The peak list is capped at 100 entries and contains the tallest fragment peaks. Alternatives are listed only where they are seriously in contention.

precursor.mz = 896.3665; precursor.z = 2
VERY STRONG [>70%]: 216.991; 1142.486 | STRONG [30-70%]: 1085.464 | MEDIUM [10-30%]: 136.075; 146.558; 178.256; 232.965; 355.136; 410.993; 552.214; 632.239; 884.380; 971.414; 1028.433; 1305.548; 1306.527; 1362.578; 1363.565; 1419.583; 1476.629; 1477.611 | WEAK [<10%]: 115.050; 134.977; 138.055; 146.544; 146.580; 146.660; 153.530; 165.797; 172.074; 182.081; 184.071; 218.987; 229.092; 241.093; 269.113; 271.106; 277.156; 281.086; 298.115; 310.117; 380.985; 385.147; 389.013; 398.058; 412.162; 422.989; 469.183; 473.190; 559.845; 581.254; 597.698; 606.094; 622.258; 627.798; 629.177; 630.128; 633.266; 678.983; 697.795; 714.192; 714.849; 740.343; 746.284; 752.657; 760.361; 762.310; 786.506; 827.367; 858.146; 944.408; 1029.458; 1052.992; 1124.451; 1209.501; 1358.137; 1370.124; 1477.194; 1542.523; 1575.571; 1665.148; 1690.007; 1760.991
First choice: GGGGSGGGYGGGSGSRGGSGGSY (almost certain)
Modifications: none; Mass error: -1.1 ppm; Matched intensity: 44%; Protein: Keratin, type I cytoskeletal 9 (KRT9, P35527); Precursor neutral mass: 1790.718 Da; Order not shown by the fragments: R16-G17, G18-G21
Labelled peaks: 115.050 = b(2), 136.075 = imm Y, 172.074 = b(3), 182.081 = y(1), 229.092 = b(4), 269.113 = y(2), 298.115 = b(5)-H2O, 355.136 = b(6)-H2O, 412.162 = b(7)-H2O, 469.183 = b(8)-H2O, 632.239 = b(9)-H2O, 633.266 = b(17)²⁺, 740.343 = y(8), 746.284 = b(11)-H2O, 762.310 = b(21)²⁺, 827.367 = y(9), 884.380 = y(10), 971.414 = y(11), 1028.433 = y(12), 1085.464 = y(13), 1124.451 = y(14)-H2O, 1142.486 = y(14), 1305.548 = y(15), 1362.578 = y(16), 1419.583 = y(17), 1476.629 = y(18)

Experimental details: The sample originates from Homo sapiens. Sample conditions: clinical group: acute myeloid leukemia; extract: HLA-bound peptides (immunoprecipitation). No digest: the peptides were measured without adding a protease. Peptide fragmentation: HCD.